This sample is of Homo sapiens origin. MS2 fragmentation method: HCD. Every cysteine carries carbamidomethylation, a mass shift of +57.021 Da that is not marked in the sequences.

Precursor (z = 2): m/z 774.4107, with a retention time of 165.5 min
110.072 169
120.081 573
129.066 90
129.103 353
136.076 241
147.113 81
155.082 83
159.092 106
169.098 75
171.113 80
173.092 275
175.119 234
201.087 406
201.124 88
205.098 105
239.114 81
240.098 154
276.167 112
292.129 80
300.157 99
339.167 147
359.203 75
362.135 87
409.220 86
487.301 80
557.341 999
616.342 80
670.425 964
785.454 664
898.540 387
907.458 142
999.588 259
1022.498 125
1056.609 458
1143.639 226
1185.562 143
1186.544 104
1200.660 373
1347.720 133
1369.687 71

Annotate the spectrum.
557.34 = y5 | 670.43 = y6 | 785.45 = y7 | 120.08 = imm(F) | 1056.61 = y10 | 201.09 = b2 | 898.54 = y8 | 1200.66 = y12 | 173.09 = a2 | 999.59 = y9 | 175.12 = y1 | 1143.64 = y11 | 1347.72 = y13 | 276.17 = y2 | 205.10 = int FG | 292.13 = int FGS | 169.10 = int PA

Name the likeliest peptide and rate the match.
AEFGSGTLDLPALTR
Certainty: 99%
Runners-up: -

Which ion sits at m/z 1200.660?
The peak at m/z 1200.660 belongs to y12, i.e. the last 12 residues (GSGTLDLPALTR), charge 1+.